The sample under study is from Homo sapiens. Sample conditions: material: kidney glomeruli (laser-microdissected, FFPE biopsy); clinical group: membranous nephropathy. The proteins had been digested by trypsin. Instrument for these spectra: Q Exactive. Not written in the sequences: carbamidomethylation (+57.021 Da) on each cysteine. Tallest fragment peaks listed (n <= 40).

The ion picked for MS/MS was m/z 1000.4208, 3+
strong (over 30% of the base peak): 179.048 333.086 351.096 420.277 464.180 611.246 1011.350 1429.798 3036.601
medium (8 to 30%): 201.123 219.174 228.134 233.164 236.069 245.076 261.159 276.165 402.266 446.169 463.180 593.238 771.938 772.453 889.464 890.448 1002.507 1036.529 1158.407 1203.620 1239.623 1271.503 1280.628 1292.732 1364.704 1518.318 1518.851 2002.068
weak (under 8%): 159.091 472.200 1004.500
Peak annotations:
y1+ +C 179.048
y2+ +G 236.069
y3+ +N[Deamidated] 351.096
y4+ +L 464.180
y5+ +F 611.246
b9+ 1011.350
b10+ +F 1158.407
b11+ +L 1271.503
y3-H2O+ 333.086
y4-H2O+ 446.169
int(DEFA) 463.180
int(NLDE) 472.200
Possible peptides: {"DTTCSSCQAFLANLDEFAEDIFLN[Deamidated]GC": "90%"}
Mass error: +3.3 ppm
Source protein: Complement C5 (C5, P01031)
Protein positions: 1651-1676
Neutral mass: 2998.241 Da
Order not shown by the fragments: D1-A9, A12-I21